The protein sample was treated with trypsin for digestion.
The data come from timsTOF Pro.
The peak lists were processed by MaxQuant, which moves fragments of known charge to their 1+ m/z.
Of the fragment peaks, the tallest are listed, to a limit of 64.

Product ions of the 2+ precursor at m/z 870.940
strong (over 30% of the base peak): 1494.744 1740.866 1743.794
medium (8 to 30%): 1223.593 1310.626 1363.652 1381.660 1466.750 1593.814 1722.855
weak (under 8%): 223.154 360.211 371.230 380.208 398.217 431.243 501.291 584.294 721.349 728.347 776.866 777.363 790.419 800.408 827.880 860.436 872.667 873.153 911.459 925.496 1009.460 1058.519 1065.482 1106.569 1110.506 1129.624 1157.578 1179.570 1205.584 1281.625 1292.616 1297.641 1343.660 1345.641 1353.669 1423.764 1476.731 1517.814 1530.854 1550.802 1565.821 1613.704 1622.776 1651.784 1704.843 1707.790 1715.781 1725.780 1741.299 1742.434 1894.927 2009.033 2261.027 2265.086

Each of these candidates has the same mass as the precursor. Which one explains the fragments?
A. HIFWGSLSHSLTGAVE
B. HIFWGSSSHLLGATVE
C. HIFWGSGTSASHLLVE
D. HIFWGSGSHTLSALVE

HIFWGSGSHTLSALVE, choice D. Ion types: b and y; matched: 7 for A, 7 for B, 9 for C and 14 for D.

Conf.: 99%
Ion assignments:
  223.154 a2
  360.211 y3
  371.230 int(SALV)
  380.208 b3-H2O
  398.217 b3
  431.243 y4
  584.294 b4
  728.347 b6
  1009.460 b9
  1110.506 b10
  1157.578 y12
  1205.584 b11-H2O
  1223.593 b11
  1292.616 b12-H2O
  1310.626 b12
  1343.660 y13
  1353.669 a13
  1363.652 b13-H2O
  1381.660 b13
  1466.750 a14
  1476.731 b14-H2O
  1494.744 b14
  1565.821 a15
  1593.814 b15
  1740.866 precursor